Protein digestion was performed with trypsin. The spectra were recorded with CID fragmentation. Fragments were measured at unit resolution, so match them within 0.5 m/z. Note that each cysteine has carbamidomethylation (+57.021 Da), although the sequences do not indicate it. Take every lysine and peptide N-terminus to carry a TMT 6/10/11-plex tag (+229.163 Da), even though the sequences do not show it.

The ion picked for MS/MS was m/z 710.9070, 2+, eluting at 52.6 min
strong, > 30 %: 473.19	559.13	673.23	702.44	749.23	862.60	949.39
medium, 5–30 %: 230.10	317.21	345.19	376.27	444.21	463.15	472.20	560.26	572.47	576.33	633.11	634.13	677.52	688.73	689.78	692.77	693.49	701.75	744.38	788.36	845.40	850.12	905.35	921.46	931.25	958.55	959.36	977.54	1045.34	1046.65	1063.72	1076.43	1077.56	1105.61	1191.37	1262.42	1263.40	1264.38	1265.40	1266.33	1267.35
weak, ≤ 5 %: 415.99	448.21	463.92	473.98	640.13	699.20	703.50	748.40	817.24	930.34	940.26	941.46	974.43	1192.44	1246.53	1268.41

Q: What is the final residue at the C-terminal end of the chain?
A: Residue: lysine (K).

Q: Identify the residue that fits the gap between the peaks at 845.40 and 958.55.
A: The distance between the peaks is 113.15, which fits the residue mass of leucine or isoleucine (L/I), 113.08.

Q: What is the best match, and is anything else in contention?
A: DVDGQTLSK [99%]

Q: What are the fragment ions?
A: a1 at 317.21; b1 at 345.19; y1 at 376.27; b2 at 444.21; y2 at 463.15; b3 at 559.13; b3 isotope at 560.26; y3 at 576.33; y4 at 677.52; p-H2O++ at 701.75; b5 at 744.38; y5-NH3 at 788.36; b6 at 845.40; y6 at 862.60; b7 at 958.55; y7 at 977.54; b8 at 1045.34; y8 at 1076.43; y8 isotope at 1077.56

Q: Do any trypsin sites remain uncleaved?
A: Count: 0.

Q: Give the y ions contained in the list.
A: y1, y2, y3, y4, y6, y7 and y8.

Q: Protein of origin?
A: Kelch-like protein 3 (KLHL3, Q9UH77, Homo sapiens), residues 95 to 103 (other genes whose proteins hold it: 1).